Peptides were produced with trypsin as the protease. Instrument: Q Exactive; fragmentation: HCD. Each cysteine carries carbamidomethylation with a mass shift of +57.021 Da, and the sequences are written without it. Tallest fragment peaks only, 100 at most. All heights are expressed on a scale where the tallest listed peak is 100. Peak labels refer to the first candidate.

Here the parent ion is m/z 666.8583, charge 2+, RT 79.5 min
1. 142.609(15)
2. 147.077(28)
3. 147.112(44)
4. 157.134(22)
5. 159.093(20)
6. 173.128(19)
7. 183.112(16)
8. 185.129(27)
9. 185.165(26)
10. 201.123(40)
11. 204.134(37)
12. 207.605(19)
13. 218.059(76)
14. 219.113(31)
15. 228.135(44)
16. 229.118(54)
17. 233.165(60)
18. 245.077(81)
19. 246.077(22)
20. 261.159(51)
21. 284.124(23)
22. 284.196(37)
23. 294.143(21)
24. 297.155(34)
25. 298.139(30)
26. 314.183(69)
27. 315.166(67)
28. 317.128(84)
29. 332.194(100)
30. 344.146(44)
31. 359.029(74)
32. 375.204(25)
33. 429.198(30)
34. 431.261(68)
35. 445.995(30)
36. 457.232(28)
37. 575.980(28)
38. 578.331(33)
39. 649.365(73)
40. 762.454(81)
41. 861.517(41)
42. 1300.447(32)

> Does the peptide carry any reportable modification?
The answer is no.

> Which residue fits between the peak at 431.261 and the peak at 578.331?
The separation is 147.070, consistent with phenylalanine (F) at residue mass 147.068.

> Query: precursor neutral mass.
1331.702 Da, where the mass equals 2 times (m/z − 1.00728).

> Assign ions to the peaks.
y1: 147.112
y2: 204.134
y3: 332.194
y4: 431.261
y5: 578.331
y6: 649.365
y7: 762.454
y8: 861.517
b3: 228.135
y3-H2O: 314.183
y3-NH3: 315.166
internal-VIA: 284.196
internal-DEV: 344.146
internal-FVQ: 375.204
internal-IDEV: 457.232

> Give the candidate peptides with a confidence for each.
GGIDEVIAFVQGK
Match confidence: almost certain

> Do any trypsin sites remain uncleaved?
No missed cleavages.

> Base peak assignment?
The identity of the m/z 332.194 peak is y3: the last 3 residues (QGK), charge 1+.

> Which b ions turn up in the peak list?
b3.

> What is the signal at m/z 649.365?
That's y6 at m/z 649.365, in other words the last 6 residues (AFVQGK), charge 1+.